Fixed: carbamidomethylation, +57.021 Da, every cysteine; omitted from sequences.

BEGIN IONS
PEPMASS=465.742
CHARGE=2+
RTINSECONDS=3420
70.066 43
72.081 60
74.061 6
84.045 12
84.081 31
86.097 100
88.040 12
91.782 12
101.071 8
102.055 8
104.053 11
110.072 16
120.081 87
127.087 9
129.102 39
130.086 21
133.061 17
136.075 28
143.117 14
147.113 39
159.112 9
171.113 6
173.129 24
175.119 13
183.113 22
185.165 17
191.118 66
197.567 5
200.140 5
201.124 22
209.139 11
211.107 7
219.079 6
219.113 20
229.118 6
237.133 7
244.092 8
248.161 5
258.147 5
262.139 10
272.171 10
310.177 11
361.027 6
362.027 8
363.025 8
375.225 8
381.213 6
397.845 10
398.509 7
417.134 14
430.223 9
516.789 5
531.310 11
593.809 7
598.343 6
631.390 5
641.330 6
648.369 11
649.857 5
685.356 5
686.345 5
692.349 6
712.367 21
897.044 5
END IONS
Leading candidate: AFAM[Oxidation]IAYK
ID confidence: 99%
Lower-ranked matches: n/a
Molecular formula: C44H67N9O11S
Backbone bonds with an ion: 6 of 7
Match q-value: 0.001
Source protein: Poly(rC)-binding protein 3 (Pcbp3, P57722)
Location: 103-110
Order not shown by the fragments: M4-I5
Annotation: 147.113 is y1; 310.177 is y2; 381.213 is y3; 641.330 is y5; 712.367 is y6; 430.223 is y7^2; 219.113 is b2; 129.102 is y1-H2O; 130.086 is y1-NH3; 648.369 is y6-CH4SO; 191.118 is a2; 219.079 is internal-AM[Oxidation]; 84.081 is imm(K-NH3); 86.097 is imm(L/I); 104.053 is imm(M); 120.081 is imm(F); 136.075 is imm(Y)

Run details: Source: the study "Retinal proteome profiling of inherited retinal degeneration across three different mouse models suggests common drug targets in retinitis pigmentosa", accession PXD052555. Sampled organism(s): Mus musculus. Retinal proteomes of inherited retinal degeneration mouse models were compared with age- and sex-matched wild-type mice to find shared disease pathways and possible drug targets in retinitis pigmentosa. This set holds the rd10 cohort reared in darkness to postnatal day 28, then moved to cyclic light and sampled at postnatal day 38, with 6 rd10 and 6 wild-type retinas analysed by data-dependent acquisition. Sample conditions: material: retina; genotype: wild type; health: healthy; time: postnatal day 38; setting: dark rearing to postnatal day 28, then cyclic light rearing for 9 days; sex: male. Protein cleavage by trypsin. Spectra were recorded on Q Exactive using HCD fragmentation.